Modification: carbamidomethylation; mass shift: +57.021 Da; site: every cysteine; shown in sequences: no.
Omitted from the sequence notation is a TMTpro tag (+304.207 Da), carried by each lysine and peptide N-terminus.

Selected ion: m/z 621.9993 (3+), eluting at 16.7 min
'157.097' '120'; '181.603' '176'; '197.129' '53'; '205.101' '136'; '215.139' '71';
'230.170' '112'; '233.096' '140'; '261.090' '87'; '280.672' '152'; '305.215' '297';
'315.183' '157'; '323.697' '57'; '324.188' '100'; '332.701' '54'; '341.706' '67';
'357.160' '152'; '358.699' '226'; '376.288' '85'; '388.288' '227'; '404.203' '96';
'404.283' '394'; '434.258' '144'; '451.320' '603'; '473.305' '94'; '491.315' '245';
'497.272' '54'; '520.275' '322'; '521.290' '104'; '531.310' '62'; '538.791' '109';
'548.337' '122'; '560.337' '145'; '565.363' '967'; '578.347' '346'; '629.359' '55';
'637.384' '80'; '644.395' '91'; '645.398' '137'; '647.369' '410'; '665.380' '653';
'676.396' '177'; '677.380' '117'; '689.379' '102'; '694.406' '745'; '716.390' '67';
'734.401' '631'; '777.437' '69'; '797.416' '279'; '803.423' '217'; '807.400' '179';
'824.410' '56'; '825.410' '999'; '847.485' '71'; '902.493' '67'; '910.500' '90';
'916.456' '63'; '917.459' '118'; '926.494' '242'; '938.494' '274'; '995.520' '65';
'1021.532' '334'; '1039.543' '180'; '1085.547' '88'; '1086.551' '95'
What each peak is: 451.320: y1 +K, 565.363: y2 +N, 694.406: y3 +E, 926.494: y5 +TM, 404.283: b1 +V, 491.315: b2 +S, 578.347: b3 +S, 665.380: b4 +S, 825.410: b5 +C, 938.494: b6 +L, 1039.543: b7 +T, 548.337: y2-NH3, 676.396: y3-H2O, 677.380: y3-NH3, 473.305: b2-H2O, 560.337: b3-H2O, 647.369: b4-H2O, 807.400: b5-H2O, 1021.532: b7-H2O, 376.288: a1, 637.384: a4, 797.416: a5, 910.500: a6, 197.129: int. LT-H2O, 205.101: int. TM-CO, 215.139: int. LT, 233.096: int. TM, 261.090: int. ME, 305.215: whole tag
Match: VSSSCLTMENK, 99%
PTMs: only the fixed ones
Elemental formula: C65[13C]14H136N16[15N]4O26S2
Monoisotopic mass: 1862.9727 Da
Precursor mass error: +1.8 ppm
Backbone bonds with an ion: 10 of 10
Protein: Microtubule-actin cross-linking factor 1, isoforms 1/2/3/4 (Macf1, Q9QXZ0)
Organism: Mus musculus
Neutral mass: 1862.976 Da
Order taken from the database: none

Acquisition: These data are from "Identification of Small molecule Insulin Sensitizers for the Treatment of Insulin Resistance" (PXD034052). The sample under study is from Mus musculus. The study develops a luminescence-based high-throughput assay for GLUT4 translocation and identifies a small-molecule insulin sensitizer that acts through Unc119 proteins, independently of PPAR. Proteomics samples were TMTpro 16-plex labelled, pooled and fractionated, so each run holds a mix of conditions. Sample details: multiplex: pooled TMTpro-16plex channels of mixed experimental conditions. Proteins were digested with trypsin. Instrument: Orbitrap Eclipse (fragmentation by HCD).